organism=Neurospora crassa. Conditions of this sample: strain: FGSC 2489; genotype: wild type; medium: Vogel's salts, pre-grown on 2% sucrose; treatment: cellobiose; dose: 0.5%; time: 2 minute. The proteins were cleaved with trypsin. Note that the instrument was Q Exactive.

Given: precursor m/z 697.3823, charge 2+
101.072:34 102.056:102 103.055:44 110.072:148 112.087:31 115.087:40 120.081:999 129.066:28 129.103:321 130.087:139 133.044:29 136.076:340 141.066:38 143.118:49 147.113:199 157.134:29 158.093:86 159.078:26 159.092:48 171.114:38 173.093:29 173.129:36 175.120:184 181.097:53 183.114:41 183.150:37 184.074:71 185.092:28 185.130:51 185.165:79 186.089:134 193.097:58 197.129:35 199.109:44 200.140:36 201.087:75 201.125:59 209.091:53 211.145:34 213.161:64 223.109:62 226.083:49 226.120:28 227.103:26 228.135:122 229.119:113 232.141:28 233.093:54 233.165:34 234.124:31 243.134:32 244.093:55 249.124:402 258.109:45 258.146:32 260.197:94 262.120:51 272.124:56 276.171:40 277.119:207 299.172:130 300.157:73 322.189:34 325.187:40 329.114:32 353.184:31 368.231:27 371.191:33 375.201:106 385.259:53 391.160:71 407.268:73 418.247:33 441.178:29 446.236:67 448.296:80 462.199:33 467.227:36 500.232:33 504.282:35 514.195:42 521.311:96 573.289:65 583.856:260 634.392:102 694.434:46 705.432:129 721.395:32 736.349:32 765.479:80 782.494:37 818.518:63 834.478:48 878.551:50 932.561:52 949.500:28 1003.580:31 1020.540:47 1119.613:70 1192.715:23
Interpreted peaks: y1 = 147.113, y2 = 260.197, y3 = 407.268, y4 = 521.311, y5 = 634.392, y6 = 705.432, y7 = 818.518, y8 = 932.561, y9 = 1003.580, b2 = 277.119, b3 = 391.160, b4 = 462.199, y1-H2O = 129.103, y1-NH3 = 130.087, y4-NH3 = 504.282, a2 = 249.124, int. ANL = 299.172, int. LNF = 375.201, imm E = 102.056, imm F = 120.081
Shortlist:
- FENANLALNFIK 0.90
Chemical formula: C65H100N16O18; Mass error: +7.1 ppm; Share of listed intensity explained: 43%; Bonds covered: 10 of 11; Protein match: Alpha-actinin (NCU06429, Q7RYY6); Order not shown by the fragments: F1-E2